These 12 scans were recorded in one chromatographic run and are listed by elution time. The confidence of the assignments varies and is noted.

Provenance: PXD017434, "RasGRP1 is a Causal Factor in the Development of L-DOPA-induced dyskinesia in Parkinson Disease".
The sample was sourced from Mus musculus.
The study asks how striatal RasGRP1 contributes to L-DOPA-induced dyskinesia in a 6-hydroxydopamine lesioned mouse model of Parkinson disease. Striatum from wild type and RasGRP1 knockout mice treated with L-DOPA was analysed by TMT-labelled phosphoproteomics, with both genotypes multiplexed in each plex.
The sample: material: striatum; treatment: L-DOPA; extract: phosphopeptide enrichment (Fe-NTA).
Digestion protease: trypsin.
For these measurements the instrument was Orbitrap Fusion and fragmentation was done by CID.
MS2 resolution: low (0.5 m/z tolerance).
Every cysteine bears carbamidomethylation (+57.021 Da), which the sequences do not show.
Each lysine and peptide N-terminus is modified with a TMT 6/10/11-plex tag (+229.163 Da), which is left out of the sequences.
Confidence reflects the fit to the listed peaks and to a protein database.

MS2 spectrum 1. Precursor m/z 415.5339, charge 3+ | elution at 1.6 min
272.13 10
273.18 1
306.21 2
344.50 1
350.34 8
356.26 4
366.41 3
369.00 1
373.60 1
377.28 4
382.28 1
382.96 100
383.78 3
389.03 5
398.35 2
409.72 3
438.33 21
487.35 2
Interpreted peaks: 382.96 = prec-H3PO4+++, 438.33 = b5-H3PO4++ or y4-H3PO4, 272.13 = y2, 306.21 = b3-H3PO4++
Peptide call: RRS[Phospho]PS[Phospho]PR 90%

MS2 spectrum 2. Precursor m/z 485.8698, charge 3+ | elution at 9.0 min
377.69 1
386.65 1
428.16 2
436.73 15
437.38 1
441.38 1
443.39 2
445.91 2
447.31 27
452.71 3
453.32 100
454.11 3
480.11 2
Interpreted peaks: 453.32 = prec-H3PO4+++
Peptide call: AS[Phospho]SEEEDHSR 25%; alternatively ASS[Phospho]EEEDHSR 25%; alternatively ASSEEEDHS[Phospho]R 10%; alternatively anything else 40%
Same sequence; the site is what is uncertain.

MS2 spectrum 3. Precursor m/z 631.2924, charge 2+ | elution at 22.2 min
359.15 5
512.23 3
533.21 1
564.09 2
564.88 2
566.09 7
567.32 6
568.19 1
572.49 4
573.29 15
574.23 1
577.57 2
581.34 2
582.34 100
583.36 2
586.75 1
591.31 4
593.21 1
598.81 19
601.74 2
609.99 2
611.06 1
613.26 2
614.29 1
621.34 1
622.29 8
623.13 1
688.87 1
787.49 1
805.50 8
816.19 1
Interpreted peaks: 582.34 = prec-H3PO4++, 805.50 = b5-H3PO4, 622.29 = prec-H2O++, 359.15 = y3
Peptide call: YQQS[Phospho]SPSR 45%; alternatively YQQSS[Phospho]PSR 40%
Same sequence; the site is what is uncertain.

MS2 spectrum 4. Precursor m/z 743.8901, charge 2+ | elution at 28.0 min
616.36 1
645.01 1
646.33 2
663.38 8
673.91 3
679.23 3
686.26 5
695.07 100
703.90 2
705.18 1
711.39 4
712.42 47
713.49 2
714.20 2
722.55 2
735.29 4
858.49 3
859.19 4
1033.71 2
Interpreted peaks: 695.07 = prec-H3PO4++, 679.23 = y6
Peptide call: GS[Phospho]PTRPNPPVR 55%; alternatively anything else 45%

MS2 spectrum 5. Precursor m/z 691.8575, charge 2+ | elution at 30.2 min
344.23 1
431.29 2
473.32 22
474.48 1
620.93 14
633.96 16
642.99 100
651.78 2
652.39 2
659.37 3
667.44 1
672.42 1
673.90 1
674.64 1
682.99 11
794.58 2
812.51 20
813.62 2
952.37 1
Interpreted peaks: 642.99 = prec-H3PO4++, 473.32 = y2, 812.51 = b6-H3PO4, 682.99 = prec-H2O++, 431.29 = b2, 813.62 = b6-H3PO4 isotope, 344.23 = b1, 474.48 = y2 isotope
Peptide call: NSPNTS[Phospho]PK 80%; alternatively NSPNT[Phospho]SPK 10%
Same sequence; the site is what is uncertain.

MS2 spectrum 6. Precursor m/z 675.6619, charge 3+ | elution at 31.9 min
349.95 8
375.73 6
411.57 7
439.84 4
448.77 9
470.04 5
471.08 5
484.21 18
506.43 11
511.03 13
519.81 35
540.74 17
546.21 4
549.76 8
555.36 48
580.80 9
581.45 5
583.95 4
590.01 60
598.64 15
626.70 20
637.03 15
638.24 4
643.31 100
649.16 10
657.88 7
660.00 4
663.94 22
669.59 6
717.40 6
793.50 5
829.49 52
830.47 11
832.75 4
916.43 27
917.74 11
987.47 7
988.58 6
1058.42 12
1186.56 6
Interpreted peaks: 643.31 = prec-H3PO4+++, 590.01 = b11-H2O++, 829.49 = y9, 555.36 = b10++, 519.81 = b9++, 916.43 = y10, 663.94 = y16-H3PO4++, 484.21 = b8++, 598.64 = b12-H3PO4++ or b11++, 1058.42 = y12, 830.47 = y9 isotope, 506.43 = b10-H3PO4++, 448.77 = b7++, 549.76 = b11-H3PO4++, 987.47 = y11, 1186.56 = y14, 717.40 = b14-H2O++, 546.21 = b10-H2O++, 832.75 = b17++
Peptide call: RASGS[Phospho]AGAAASPSAAAAGER 55%; alternatively RAS[Phospho]GSAGAAASPSAAAAGER 35%
Same sequence; the site is what is uncertain.

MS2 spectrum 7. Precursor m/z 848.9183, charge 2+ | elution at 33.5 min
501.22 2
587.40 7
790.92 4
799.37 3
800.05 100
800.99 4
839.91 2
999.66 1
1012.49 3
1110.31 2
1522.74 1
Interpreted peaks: 800.05 = prec-H3PO4++, 587.40 = b1, 1012.49 = y10-H3PO4, 1110.31 = y10, 501.22 = y5, 1522.74 = b10
Peptide call: KPSS[Phospho]EEGGPDR 50%; alternatively KPS[Phospho]SEEGGPDR 40%
Same sequence; the site is what is uncertain.

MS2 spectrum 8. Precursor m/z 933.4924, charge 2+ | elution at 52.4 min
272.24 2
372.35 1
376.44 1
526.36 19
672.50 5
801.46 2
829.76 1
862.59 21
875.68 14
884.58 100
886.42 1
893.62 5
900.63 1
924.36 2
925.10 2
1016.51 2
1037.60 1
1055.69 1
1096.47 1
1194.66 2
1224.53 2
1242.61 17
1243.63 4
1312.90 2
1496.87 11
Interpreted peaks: 884.58 = prec-H3PO4++, 1496.87 = b9-H3PO4, 272.24 = y2, 1312.90 = b7, 1055.69 = b5
Peptide call: ELKPEQETT[Phospho]PR 80%; alternatively ELKPEQET[Phospho]TPR 10%
Same sequence; the site is what is uncertain.

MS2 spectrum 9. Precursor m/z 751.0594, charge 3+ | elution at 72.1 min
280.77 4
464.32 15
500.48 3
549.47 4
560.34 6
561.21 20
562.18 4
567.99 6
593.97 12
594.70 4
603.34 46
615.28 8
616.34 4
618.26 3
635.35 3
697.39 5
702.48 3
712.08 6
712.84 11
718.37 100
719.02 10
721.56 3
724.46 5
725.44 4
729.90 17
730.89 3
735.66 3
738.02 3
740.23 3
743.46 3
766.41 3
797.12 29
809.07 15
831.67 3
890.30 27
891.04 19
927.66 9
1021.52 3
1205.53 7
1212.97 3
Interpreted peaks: 718.37 = prec-H3PO4+++, 797.12 = y11++, 561.21 = b3-H3PO4, 464.32 = a2 or y4++, 927.66 = y4, 549.47 = y6++, 562.18 = b3-H3PO4 isotope, 1212.97 = y7, 635.35 = y8++, 702.48 = b11-H2O++, 618.26 = b9-H2O++, 831.67 = y12-H3PO4++
Peptide call: DM[Oxidation]S[Phospho]PPEGDVAPPKK 90%

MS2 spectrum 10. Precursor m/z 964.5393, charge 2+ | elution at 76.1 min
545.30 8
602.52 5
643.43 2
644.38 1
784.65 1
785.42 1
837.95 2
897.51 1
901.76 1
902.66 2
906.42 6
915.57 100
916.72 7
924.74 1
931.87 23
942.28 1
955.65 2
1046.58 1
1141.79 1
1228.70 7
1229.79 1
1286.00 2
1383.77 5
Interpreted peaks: 915.57 = prec-H3PO4++, 545.30 = b3, 1383.77 = y8, 955.65 = prec-H2O++, 1286.00 = y8-H3PO4, 1141.79 = b7-H3PO4
Peptide call: VTDGIS[Phospho]KSPEK 75%; alternatively VTDGISKS[Phospho]PEK 20%
Same sequence; the site is what is uncertain.

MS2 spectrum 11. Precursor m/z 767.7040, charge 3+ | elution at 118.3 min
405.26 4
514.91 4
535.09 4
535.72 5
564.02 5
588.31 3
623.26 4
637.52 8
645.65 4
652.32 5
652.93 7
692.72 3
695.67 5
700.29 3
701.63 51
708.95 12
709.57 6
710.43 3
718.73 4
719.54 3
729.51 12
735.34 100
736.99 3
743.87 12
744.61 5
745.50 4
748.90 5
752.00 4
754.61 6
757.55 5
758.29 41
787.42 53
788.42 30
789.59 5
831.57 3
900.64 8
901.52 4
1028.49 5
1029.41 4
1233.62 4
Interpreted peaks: 735.34 = prec-H3PO4+++, 787.42 = y7, 701.63 = b9++, 758.29 = b10++, 788.42 = y7 isotope, 708.95 = b10-H3PO4++, 900.64 = y8, 637.52 = b8++, 652.32 = b9-H3PO4++, 757.55 = b11-H3PO4++, 901.52 = y8 isotope, 405.26 = y3
Peptide call: REES[Phospho]EEGFQIPATITER 99%

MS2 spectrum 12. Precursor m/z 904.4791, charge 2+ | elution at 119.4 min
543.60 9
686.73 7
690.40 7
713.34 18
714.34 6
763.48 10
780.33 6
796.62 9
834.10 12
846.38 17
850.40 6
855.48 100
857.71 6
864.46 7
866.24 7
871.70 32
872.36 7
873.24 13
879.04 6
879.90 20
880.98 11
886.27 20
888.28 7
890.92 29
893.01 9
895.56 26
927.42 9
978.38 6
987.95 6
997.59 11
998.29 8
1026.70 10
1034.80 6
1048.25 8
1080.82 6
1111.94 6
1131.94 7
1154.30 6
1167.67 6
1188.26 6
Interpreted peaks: 855.48 = prec-H3PO4++, 895.56 = prec-H2O++, 713.34 = b5-H3PO4, 997.59 = y10, 543.60 = b3, 1167.67 = y12-H3PO4, 714.34 = b5-H3PO4 isotope
Peptide call: LLSTS[Phospho]PALQGTPASR 40%; alternatively LLSTSPALQGT[Phospho]PASR 5%; alternatively LLST[Phospho]SPALQGTPASR 5%; alternatively anything else 50%
Same sequence; the site is what is uncertain.